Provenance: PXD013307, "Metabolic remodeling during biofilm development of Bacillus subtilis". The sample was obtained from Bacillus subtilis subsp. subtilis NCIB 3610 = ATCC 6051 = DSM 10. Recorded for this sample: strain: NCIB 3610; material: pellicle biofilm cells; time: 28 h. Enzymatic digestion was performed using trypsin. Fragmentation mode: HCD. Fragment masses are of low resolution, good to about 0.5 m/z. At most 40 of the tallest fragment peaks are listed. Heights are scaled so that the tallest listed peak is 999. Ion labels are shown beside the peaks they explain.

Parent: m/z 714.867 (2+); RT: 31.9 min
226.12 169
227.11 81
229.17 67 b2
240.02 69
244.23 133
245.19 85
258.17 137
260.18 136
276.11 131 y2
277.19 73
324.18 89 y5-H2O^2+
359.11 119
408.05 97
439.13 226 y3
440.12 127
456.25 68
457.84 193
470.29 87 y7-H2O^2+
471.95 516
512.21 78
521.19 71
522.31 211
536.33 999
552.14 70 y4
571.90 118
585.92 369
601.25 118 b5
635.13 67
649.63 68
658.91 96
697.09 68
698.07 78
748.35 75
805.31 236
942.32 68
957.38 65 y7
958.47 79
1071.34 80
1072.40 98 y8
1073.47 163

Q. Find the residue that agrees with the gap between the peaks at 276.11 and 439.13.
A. The spacing of 163.02 matches tyrosine (Y), whose residue mass is 163.06.

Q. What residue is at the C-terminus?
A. Residue: lysine (K).

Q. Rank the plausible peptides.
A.
- LDKDEYLIYEK	near certain, 99%

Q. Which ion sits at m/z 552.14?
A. mz=552.14; ion=y4; description=the last 4 residues (IYEK), charge 1+

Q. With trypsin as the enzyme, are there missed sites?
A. Missed sites: 1, after K3.